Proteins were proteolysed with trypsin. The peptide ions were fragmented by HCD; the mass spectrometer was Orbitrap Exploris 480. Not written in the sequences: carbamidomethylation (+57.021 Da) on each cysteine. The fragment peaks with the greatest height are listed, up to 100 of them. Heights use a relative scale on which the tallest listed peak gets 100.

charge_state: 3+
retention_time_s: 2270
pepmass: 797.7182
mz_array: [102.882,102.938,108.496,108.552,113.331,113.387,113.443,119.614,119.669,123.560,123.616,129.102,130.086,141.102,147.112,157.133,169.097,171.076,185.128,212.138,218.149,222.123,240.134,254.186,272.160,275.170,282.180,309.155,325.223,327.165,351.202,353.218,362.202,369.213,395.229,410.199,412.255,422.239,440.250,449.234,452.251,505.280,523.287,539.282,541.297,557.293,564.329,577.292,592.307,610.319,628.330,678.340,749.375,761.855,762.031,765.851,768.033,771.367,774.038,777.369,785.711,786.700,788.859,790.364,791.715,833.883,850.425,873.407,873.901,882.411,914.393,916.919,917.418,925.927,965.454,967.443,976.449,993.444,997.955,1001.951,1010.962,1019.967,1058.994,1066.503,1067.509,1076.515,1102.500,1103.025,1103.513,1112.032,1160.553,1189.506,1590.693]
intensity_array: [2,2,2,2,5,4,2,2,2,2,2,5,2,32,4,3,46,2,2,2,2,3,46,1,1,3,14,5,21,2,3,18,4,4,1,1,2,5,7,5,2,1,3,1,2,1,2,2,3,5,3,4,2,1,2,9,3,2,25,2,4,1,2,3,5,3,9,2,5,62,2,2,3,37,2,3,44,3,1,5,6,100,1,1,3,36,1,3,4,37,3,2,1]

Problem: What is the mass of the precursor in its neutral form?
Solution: With 1.00728 as the proton mass, (m/z − 1.00728) × 3 = 2390.133 Da.

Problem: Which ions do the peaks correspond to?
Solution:
y1: 147.112
y2: 218.149
y3: 275.170
y4: 362.202
y5: 449.234
y6: 577.292
y7: 678.340
y8: 749.375
y9: 850.425
y10: 965.454
y11: 1066.503
y15++: 761.855
y16++: 790.364
y17++: 833.883
y18++: 882.411
y19++: 925.927
y20++: 976.449
y21++: 1019.967
y22++: 1076.515
y23++: 1112.032
y24++: 1160.553
y24+++: 774.038
b2: 169.097
b3: 240.134
b4: 353.218
b5: 440.250
b6: 541.297
b7: 628.330
b16++: 771.367
b22++: 1058.994
y1-H2O: 129.102
y1-NH3: 130.086
y18-H2O++: 873.407
y18-NH3++: 873.901
y19-H2O++: 916.919
y19-NH3++: 917.418
y20-H2O++: 967.443
y21-H2O++: 1010.962
y22-H2O++: 1067.509
y23-H2O++: 1103.025
y23-NH3++: 1103.513
b3-H2O: 222.123
b5-H2O: 422.239
b6-H2O: 523.287
b7-H2O: 610.319
a2: 141.102
a3: 212.138
a4: 325.223
a5: 412.255
precursor-H2O+++: 791.715
int(AL-CO): 157.133
int(AL): 185.128
int(ALS): 272.160
int(PAL): 282.180
int(PALS): 369.213
int(PALSTS): 557.293

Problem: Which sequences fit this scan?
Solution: APALSTSPSGGRENTDTATQSSGAK - confident, 99%